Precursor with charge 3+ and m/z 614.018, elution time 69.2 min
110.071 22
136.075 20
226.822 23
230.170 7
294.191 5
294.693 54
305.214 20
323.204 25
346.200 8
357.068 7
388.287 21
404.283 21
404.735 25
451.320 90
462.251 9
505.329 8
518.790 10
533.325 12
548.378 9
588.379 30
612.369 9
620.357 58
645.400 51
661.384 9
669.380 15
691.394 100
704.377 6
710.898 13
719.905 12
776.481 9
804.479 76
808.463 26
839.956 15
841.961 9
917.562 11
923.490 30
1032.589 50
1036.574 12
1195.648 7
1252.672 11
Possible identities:
#1 [+304.2071]-VTDALLDYGHK[+304.2071] - 0.99
Molecular formula: C71[13C]14H136N16[15N]4O24
Intensity explained: 81%
Fragment ions: imm. H = 110.071; imm. Y = 136.075; y_2(2+) = 294.693; tag ion = 305.214; y_3(2+) = 323.204; b_1 = 404.283; y_4(2+) = 404.735; y_1 = 451.320; y_5(2+) = 462.251; b_2 = 505.329; y_6(2+) = 518.790; y_2 = 588.379; b_3 = 620.357; y_3 = 645.400; b_4 = 691.394; a_5 = 776.481; b_5 = 804.479; y_4 = 808.463; b_6 = 917.562; y_5 = 923.490; b_7 = 1032.589; y_6 = 1036.574; b_8 = 1195.648; b_9 = 1252.672

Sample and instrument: Digestion protease: trypsin. Instrument used: Orbitrap Fusion Lumos.